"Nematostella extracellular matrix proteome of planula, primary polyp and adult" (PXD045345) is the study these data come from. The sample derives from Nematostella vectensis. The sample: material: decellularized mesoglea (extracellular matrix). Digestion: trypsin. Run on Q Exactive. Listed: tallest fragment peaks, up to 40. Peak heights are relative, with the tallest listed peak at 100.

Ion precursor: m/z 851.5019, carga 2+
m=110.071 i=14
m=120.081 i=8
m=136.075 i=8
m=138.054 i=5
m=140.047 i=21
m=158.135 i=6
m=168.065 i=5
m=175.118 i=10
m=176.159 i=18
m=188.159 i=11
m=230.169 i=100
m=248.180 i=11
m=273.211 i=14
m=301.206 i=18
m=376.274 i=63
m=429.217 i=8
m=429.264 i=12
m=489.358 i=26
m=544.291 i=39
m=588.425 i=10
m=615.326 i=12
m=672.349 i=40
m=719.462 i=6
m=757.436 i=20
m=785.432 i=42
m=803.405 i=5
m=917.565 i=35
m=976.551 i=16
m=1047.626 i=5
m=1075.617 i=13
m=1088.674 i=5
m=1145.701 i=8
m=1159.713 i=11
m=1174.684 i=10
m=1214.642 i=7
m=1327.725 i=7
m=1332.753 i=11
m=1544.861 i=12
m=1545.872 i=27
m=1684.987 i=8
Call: [TMT6plex]-AQDAGIPTMVIK[TMT6plex], almost certain
PTMs: a TMT 6/10/11-plex tag on the N-terminus and a TMT 6/10/11-plex tag on K12; Chemical formula: C70[13C]8H134N16[15N]2O21S; Matched intensity: 63%; Cleavages seen: 10 of 11; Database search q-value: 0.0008; Species: Nematostella vectensis; Neutral mass: 1700.989 Da
Matched peaks:
- 230.17: cleaved tag
- 273.21: a1
- 301.21: b1
- 376.27: y1
- 429.22: internal PTMV
- 429.26: b2
- 489.36: y2
- 544.29: b3
- 588.43: y3
- 615.33: b4
- 672.35: b5
- 719.46: y4
- 757.44: a6
- 785.43: b6
- 917.57: y6